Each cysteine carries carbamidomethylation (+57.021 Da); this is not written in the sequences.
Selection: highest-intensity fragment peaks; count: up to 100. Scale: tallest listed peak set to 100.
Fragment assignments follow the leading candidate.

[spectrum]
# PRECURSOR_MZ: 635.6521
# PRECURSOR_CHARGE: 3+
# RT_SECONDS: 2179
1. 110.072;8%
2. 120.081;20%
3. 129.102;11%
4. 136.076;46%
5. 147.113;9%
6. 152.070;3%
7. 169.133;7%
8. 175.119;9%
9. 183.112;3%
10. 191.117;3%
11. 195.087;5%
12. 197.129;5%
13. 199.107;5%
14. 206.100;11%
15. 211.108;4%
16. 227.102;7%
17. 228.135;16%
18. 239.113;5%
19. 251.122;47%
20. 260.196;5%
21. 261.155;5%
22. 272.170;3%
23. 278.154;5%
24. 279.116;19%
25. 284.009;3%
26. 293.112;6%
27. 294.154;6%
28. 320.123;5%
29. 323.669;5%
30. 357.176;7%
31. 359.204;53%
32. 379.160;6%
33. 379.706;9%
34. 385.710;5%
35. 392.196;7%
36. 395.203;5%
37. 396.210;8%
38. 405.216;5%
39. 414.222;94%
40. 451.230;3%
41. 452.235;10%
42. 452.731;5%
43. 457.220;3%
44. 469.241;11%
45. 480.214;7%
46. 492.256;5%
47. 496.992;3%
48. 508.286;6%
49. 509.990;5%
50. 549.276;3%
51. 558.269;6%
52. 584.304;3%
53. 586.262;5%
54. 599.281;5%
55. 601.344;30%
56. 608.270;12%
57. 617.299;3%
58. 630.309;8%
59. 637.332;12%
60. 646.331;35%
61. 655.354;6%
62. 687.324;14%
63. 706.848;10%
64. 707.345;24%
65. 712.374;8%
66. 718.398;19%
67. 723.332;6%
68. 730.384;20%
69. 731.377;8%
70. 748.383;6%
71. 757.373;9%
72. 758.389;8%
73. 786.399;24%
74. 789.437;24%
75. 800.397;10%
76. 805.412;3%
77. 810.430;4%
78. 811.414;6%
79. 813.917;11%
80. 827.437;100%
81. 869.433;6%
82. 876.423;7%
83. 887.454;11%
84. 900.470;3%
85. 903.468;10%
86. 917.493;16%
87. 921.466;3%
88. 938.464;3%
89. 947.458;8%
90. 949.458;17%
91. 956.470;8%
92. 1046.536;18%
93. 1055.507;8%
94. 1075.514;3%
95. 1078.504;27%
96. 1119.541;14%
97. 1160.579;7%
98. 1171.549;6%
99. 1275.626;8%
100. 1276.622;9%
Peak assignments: 601.344 = y5 | 730.384 = y6 +E | 827.437 = y7 +P | 414.222 = y7^2 | 956.470 = y8 +E | 1119.541 = y9 +Y | 1275.626 = y11 +GV | 706.848 = y12^2 +H | 757.373 = y13^2 +T | 813.917 = y14^2 +I | 887.454 = y15^2 +F | 279.116 = b2 +MF | 392.196 = b3 +I | 630.309 = b5 +TH | 687.324 = b6 +G | 786.399 = b7 +V | 949.458 = b8 +Y | 1078.504 = b9 +E | 712.374 = y6-H2O | 357.176 = y6-NH3^2 | 405.216 = y7-H2O^2 | 938.464 = y8-H2O | 805.412 = y14-NH3^2 | 251.122 = a2 | 921.466 = a8 | 195.087 = internal HG | 199.107 = internal EP-CO | 227.102 = internal EP | 239.113 = internal TH | 293.112 = internal YE | 294.154 = internal HGV | 395.203 = internal THGV | 457.220 = internal HGVY | 110.072 = H immonium | 120.081 = F immonium | 136.076 = Y immonium | 1276.622 = y11 13C
Match: MFITHGVYEPEKPSRN
Chance of being right: 0.99
Modifications: none; Calculated monoisotopic mass: 1903.9251 Da; Intensity explained: 54%; Backbone bonds with an ion: 11 of 15; Organism: Homo sapiens; Measured neutral mass: 1903.934 Da; Stretches of unproven order: K12-N16

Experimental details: Sample from Homo sapiens. MS/MS fragmentation: HCD.